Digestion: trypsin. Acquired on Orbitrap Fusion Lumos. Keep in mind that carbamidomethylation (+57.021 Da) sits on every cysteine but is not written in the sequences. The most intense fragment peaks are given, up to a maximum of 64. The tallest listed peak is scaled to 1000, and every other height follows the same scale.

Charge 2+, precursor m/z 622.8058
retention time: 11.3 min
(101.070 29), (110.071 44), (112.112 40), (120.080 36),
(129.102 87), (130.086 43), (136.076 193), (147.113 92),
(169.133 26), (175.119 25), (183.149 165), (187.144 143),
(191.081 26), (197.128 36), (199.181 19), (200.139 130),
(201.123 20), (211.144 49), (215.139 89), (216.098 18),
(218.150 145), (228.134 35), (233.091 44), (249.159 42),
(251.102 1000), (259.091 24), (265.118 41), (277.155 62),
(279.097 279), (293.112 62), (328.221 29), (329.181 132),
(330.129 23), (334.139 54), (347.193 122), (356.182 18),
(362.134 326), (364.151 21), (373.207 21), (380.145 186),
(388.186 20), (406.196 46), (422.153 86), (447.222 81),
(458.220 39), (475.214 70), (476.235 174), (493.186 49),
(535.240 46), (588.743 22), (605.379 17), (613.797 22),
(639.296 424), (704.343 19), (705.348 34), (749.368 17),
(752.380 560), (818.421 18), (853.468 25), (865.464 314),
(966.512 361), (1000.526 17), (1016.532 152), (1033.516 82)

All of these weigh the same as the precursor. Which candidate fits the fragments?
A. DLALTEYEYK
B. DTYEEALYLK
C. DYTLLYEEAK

C fits best. The b and y ions that match come to 1 for A, 3 for B and 10 for C.

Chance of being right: 99%
Peak labels: {"y1-H2O": 129.102, "y1-NH3": 130.086, "imm(Y)": 136.076, "y1": 147.113, "int(TL-CO)": 187.144, "int(TL-H2O)": 197.128, "y2-H2O": 200.139, "y2-NH3": 201.123, "int(TL)": 215.139, "y2": 218.150, "int(LY-CO)": 249.159, "a2": 251.102, "int(EE)": 259.091, "int(YT)": 265.118, "int(LY)": 277.155, "b2": 279.097, "int(YE)": 293.112, "int(TLL)": 328.221, "y3-H2O": 329.181, "int(EEA)": 330.129, "y3": 347.193, "b3-H2O": 362.134, "b3": 380.145, "int(LYE-H2O)": 388.186, "int(LYE)": 406.196, "int(YEE)": 422.153, "y4-H2O": 458.220, "b4-H2O": 475.214, "y4": 476.235, "int(LYEE)": 535.240, "prec-H2O++": 613.797, "y5": 639.296, "y6": 752.380, "y7": 865.464, "y8": 966.512}